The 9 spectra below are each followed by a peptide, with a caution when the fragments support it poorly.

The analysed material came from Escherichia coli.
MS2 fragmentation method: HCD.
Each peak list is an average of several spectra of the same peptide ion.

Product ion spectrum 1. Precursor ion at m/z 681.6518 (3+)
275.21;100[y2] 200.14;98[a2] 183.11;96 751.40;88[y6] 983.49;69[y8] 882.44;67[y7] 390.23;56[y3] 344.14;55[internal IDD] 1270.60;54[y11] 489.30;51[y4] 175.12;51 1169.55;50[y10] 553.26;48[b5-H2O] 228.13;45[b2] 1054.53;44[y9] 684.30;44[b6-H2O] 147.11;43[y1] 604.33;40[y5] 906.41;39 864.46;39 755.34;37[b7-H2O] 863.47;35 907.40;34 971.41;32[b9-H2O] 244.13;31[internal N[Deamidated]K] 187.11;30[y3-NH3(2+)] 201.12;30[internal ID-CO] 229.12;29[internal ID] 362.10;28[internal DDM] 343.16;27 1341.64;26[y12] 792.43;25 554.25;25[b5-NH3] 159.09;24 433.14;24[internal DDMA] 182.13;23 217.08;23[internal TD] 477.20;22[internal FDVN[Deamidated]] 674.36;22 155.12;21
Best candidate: QVIDDMATDATMFDVN[Deamidated]KK (almost certain, 99%)
Mods: deamidation on N16 | Calculated mass: 2041.9336 Da

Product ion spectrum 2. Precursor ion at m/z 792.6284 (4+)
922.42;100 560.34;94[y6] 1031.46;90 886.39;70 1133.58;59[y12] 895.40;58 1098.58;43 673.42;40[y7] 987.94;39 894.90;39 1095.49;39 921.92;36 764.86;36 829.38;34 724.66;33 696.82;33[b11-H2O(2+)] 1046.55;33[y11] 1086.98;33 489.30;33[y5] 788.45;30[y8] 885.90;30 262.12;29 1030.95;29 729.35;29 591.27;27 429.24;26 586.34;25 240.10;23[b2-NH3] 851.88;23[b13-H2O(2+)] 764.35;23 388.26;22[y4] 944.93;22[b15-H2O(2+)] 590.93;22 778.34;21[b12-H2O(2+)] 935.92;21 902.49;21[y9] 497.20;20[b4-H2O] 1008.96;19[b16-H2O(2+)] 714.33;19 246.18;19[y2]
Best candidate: QQEEPEHFR[Deamidated]LDYFSVQSGSNDIATAAVK (about even, 40%) or QQEEPEHFRLDYFSVQSGSN[Deamidated]DIATAAVK (less likely, 35%) or QQEEPEHFRLDYFSVQ[Deamidated]SGSNDIATAAVK (less likely, 10%)
The fragments leave the site open.

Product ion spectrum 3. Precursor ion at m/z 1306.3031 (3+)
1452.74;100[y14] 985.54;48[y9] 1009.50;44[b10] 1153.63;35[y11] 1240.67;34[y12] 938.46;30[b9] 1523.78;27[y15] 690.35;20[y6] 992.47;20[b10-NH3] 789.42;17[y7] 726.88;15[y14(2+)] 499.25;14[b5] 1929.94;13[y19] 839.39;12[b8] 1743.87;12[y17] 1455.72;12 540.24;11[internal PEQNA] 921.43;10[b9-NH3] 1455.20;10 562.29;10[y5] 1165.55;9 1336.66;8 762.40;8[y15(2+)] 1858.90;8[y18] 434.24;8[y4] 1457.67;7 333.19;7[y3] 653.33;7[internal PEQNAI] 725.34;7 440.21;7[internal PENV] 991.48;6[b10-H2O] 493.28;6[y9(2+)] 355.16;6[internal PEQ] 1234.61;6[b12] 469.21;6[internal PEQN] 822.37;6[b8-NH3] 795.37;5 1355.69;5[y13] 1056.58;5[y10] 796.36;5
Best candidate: PVSTNPENVAPQTPEQNAIADGYAPDSPAPVVQQTSAR (almost certain, 99%)
Mods: none | Calculated mass: 3915.8875 Da

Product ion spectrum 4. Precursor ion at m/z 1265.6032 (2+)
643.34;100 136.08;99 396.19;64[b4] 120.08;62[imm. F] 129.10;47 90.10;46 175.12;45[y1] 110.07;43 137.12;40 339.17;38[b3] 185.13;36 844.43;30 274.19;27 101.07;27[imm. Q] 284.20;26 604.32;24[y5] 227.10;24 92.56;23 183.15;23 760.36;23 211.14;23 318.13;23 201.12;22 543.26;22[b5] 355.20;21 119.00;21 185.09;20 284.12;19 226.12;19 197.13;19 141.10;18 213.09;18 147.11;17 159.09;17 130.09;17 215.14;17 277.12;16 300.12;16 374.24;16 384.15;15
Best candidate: Q[Gln->pyro-Glu]VQGFEINGNTGSLTANPDCVINR (about even, 60%)

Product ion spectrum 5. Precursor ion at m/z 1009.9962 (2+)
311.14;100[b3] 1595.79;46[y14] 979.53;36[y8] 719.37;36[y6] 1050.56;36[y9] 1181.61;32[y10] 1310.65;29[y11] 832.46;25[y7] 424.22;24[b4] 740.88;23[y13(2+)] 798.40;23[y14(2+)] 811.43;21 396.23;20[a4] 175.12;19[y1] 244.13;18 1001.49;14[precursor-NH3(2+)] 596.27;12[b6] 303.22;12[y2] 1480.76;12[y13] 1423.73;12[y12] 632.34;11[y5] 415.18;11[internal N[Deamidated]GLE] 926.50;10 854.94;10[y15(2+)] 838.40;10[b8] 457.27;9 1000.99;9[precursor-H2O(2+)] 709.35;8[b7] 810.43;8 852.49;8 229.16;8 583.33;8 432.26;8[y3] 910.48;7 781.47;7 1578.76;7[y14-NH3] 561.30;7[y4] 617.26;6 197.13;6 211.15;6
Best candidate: Q[Gln->pyro-Glu]AQIN[Deamidated]GLEMAFLSAEEKR (almost certain, 99%)
Mods: cyclisation to pyroglutamate on Q1 and deamidation on N5 | Calculated mass: 2017.9779 Da

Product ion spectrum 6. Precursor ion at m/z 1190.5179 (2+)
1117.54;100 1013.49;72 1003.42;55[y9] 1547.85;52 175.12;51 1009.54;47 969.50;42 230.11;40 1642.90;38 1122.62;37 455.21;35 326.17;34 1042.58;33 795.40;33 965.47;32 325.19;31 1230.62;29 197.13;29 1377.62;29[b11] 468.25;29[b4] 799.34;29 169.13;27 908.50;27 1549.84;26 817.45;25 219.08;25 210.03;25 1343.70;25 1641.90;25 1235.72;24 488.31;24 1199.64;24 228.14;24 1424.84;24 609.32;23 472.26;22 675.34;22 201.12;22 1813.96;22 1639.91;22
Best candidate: Q[Gln->pyro-Glu]KLDTWFSEMQPVEETQDGE (about even, 60%)

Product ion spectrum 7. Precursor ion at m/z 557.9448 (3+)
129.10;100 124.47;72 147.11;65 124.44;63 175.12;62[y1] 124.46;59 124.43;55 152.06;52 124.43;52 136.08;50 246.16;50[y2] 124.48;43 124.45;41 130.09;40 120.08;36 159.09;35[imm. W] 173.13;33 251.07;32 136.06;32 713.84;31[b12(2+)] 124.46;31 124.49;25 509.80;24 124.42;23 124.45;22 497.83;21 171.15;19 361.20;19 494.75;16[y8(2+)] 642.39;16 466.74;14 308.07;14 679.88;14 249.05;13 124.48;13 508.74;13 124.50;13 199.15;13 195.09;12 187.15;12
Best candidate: REATPEGDRWVEAR (about even, 60%)

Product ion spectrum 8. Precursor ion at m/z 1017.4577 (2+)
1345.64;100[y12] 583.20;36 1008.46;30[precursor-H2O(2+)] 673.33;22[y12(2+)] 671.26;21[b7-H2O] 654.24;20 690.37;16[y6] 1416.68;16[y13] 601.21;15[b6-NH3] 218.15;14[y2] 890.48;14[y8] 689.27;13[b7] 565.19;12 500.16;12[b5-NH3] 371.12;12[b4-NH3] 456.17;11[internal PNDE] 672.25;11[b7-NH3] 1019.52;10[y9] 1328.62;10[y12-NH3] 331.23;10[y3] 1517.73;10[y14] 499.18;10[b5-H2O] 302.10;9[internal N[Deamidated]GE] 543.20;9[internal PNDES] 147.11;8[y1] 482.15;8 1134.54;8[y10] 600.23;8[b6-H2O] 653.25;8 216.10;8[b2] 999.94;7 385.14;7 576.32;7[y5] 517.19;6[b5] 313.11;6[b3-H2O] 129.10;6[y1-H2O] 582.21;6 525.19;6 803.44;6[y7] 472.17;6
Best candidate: QSN[Deamidated]GETAPNDESINNMLAK (almost certain, 99%)
Mods: deamidation on N3 | Calculated mass: 2032.9008 Da

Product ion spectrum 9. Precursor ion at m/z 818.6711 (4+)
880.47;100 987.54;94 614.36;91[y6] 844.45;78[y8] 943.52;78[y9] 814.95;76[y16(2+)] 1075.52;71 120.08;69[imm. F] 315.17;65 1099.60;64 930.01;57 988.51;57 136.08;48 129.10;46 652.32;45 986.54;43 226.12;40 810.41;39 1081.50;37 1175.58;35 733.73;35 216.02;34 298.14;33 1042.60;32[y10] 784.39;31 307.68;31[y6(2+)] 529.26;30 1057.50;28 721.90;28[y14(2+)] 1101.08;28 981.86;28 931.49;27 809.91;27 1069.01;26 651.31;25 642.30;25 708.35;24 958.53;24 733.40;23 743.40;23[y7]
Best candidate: Q[Gln->pyro-Glu]EGREALGFSPELVM[Oxidation]SVTGNKVVTEPLAGTR (about even, 60%)